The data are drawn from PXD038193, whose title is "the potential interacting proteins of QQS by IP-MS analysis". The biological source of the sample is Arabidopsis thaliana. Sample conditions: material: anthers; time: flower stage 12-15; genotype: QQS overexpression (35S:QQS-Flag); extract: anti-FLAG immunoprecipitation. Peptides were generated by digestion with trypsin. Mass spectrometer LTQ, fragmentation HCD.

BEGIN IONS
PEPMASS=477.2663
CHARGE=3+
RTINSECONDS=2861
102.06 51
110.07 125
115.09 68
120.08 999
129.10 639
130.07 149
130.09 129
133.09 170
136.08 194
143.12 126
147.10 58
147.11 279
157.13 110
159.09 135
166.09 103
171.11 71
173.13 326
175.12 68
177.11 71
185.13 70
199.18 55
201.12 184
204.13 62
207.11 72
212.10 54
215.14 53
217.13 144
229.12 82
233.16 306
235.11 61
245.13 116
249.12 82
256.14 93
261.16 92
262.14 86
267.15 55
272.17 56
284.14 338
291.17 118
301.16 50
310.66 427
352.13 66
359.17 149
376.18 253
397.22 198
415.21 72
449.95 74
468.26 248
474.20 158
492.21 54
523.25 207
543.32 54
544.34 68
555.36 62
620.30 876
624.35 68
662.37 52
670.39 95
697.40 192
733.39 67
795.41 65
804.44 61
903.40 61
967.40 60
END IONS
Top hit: TKPWLALPFNDK (high, 99%)
Modifications: none | Molecular formula: C69H104N16O17 | Calculated monoisotopic mass: 1428.7765 Da | Precursor mass error: +0.4 ppm | Cleavages seen: 6 of 11 | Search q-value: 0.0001 | Observed mass: 1428.777 Da | Residues whose order the peaks leave open: T1-A6
Assigned peaks:
  120.08 imm(F)
  129.10 y1-H2O
  130.09 y1-NH3
  147.11 y1
  159.09 imm(W)
  262.14 y2
  310.66 y5++
  359.17 PFN internal
  376.18 y3
  397.22 PWL internal
  468.26 PWLA internal
  474.20 PFND internal
  523.25 y4
  620.30 y5
  697.40 b6
  733.39 y6